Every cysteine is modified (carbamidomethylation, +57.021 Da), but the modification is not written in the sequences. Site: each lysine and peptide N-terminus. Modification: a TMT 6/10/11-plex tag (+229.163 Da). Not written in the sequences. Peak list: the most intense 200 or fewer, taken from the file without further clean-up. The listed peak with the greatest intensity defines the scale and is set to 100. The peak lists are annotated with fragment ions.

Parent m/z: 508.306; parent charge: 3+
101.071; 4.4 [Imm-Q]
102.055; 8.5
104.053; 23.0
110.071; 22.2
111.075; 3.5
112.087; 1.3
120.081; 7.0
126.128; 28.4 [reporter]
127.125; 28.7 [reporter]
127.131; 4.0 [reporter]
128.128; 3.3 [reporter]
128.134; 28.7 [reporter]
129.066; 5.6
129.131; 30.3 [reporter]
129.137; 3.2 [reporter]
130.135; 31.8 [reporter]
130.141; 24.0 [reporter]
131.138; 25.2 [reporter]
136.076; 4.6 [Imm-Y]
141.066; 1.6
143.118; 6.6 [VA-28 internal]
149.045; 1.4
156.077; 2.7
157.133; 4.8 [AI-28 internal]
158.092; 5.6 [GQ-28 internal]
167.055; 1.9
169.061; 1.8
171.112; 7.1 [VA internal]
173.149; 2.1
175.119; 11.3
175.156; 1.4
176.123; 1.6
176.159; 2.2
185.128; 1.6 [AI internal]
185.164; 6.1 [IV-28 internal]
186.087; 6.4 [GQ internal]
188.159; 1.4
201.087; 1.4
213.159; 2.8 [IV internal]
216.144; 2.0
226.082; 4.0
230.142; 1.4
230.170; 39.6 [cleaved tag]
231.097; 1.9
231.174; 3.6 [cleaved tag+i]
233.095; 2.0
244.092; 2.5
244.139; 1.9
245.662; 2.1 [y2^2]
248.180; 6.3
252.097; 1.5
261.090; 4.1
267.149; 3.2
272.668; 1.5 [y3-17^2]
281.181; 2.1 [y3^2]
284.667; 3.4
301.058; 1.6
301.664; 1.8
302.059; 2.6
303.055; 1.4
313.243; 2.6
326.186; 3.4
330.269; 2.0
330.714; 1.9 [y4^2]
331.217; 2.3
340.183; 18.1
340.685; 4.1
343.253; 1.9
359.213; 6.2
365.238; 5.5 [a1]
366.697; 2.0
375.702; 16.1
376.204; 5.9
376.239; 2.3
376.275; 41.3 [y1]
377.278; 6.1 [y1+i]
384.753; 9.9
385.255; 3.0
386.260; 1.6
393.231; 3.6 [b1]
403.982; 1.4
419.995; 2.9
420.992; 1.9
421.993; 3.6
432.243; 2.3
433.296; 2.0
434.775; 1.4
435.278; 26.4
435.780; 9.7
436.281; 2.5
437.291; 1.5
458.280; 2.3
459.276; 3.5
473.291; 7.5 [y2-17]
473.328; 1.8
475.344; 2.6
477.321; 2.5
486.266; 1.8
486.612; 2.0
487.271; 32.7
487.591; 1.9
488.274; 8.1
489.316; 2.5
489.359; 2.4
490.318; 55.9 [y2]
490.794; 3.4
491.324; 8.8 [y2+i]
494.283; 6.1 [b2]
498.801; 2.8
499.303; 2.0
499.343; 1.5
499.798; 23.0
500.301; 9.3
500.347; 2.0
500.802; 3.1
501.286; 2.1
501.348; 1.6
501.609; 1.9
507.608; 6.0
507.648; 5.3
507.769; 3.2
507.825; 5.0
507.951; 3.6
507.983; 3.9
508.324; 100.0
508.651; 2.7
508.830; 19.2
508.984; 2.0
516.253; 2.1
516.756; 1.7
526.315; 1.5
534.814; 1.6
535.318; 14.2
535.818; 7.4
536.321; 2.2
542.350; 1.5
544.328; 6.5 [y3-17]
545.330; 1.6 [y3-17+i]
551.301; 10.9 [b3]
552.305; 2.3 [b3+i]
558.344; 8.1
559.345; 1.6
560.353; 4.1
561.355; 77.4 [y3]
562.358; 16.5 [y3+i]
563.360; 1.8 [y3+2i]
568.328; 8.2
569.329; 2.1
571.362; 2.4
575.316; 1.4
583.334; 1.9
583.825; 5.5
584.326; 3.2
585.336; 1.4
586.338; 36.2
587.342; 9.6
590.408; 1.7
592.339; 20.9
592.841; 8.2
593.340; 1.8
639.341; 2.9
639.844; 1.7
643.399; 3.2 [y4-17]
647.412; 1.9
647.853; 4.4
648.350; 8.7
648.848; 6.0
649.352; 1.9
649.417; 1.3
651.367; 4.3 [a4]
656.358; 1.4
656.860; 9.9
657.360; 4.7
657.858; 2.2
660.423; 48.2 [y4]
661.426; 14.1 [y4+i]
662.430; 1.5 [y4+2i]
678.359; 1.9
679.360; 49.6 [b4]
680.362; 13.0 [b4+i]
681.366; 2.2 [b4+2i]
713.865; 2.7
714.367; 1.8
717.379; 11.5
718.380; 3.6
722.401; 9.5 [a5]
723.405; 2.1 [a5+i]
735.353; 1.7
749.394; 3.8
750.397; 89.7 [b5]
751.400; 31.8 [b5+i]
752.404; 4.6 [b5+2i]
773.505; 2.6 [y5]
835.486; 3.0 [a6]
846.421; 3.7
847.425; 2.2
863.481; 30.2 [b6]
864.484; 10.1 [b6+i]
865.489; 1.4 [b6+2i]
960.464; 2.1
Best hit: YTGQAIVANK
Chance of being right: 0.99
Competing matches: none
Formula: C63[13C]8H117N15[15N]2O19
Backbone bonds with an ion: 9 of 9
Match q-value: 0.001
Organism: Oceanidesulfovibrio marinus
Termini: one end was not made by the enzyme
Stretches of unproven order: none

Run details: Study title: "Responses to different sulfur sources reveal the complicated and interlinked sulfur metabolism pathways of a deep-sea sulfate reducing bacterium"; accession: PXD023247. The material is from Oceanidesulfovibrio marinus. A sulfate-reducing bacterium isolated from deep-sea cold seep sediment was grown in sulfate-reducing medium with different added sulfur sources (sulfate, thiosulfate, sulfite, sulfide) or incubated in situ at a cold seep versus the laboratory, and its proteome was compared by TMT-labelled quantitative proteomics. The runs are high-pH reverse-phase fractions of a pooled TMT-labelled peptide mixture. Experimental condition: run type: fraction series; strain: CS1; material: cells. Digestion was done with trypsin. Note that the data were acquired on Q Exactive Plus with HCD fragmentation.